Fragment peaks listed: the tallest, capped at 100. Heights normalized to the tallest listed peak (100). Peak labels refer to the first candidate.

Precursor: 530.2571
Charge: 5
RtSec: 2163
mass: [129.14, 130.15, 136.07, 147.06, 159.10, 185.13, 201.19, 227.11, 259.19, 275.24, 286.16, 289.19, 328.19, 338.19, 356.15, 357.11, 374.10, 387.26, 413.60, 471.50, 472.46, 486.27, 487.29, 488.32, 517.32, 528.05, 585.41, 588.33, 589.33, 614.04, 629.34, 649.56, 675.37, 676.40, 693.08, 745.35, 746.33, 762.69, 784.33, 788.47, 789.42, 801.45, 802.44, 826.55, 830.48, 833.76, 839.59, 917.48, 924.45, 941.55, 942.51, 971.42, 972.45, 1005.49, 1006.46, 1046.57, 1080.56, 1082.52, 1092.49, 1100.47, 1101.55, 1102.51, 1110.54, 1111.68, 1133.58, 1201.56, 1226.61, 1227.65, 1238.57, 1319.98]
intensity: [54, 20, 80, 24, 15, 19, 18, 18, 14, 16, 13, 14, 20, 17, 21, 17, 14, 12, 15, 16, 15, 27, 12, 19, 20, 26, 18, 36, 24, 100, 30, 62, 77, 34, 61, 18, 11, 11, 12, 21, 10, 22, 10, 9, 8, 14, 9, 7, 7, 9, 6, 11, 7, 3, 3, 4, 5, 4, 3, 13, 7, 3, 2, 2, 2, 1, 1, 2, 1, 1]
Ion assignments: 147.06 y1 +K, 275.24 y2 +K, 374.10 y3 +V, 826.55 y7, 941.55 y8 +D, 471.50 y8²⁺, 528.05 y9²⁺ +L, 585.41 y10²⁺ +D, 1226.61 y11 +G, 614.04 y11²⁺, 649.56 y12²⁺ +A, 693.08 y13²⁺ +S, 1080.56 y19²⁺, 488.32 b4, 745.35 b6 +QE, 971.42 b8 +PE, 486.27 b8²⁺, 1100.47 b9 +E, 129.14 y1-H2O, 924.45 y8-NH3, 1082.52 b9-H2O, 788.47 b14-H2O²⁺, 588.33 a5, 136.07 imm Y, 746.33 b6 isotope, 942.51 y8 isotope, 972.45 b8 isotope, 1101.55 b9 isotope
ID: MKDLQEPEEYSAGDLDHDLSVKK
ID confidence: 0.99
Mods: none
Molecular formula: C113H179N29O42S
Monoisotopic mass: 2646.2483 Da
Precursor error: +0.3 ppm
Intensity explained: 54%
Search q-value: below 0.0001
Protein: Protein Shroom2 (Shroom2, A2ALU4)
Residues: 1280-1302
Protein's organism: Mus musculus
Measured neutral mass: 2646.249 Da
Residues whose order the peaks leave open: M1-L4, Q5-E6, P7-E8, H17-S20

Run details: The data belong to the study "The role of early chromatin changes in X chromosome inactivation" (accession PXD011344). This sample is of Mus musculus origin. Sample details: strain: TX1072 female embryonic stem cell line or derived clone; material: embryonic stem cell nuclear extract; extract: anti-FLAG immunoprecipitation, on-bead digest. Digestion was done with trypsin. Acquisition: HCD on Orbitrap Fusion. The fragment scans are low resolution (about ±0.5 m/z).